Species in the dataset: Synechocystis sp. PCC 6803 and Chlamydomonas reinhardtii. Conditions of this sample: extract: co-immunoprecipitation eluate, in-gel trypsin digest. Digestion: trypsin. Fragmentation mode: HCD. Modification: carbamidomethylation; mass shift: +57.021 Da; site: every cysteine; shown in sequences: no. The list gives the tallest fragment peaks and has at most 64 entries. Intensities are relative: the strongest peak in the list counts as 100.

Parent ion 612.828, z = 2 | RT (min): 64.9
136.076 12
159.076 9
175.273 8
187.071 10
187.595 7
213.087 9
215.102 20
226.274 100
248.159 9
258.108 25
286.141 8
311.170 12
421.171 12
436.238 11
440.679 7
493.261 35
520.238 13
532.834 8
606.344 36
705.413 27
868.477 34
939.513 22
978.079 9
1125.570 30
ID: VN(deam)AAYVIGTSTK (very high, 99%)
Mods: deamidation on N2
Monoisotopic mass: 1223.6398 Da
Share of listed intensity explained: 66%
Bonds covered: 9 of 11
Protein: Uncharacterized protein (CHLRE_01g011000v5, A8HP90)
Species: Chlamydomonas reinhardtii
Neutral mass: 1223.641 Da
Assignments: 606.344 is y6 | 493.261 is y5 | 868.477 is y8 | 1125.570 is y11 | 705.413 is y7 | 258.108 is N(deam)AA internal | 939.513 is y9 | 215.102 is b2 | 520.238 is b5 | 421.171 is N(deam)AAY internal | 136.076 is immonium Y | 436.238 is y4 | 187.071 is N(deam)A internal | 248.159 is y2 | 159.076 is GT internal | 286.141 is b3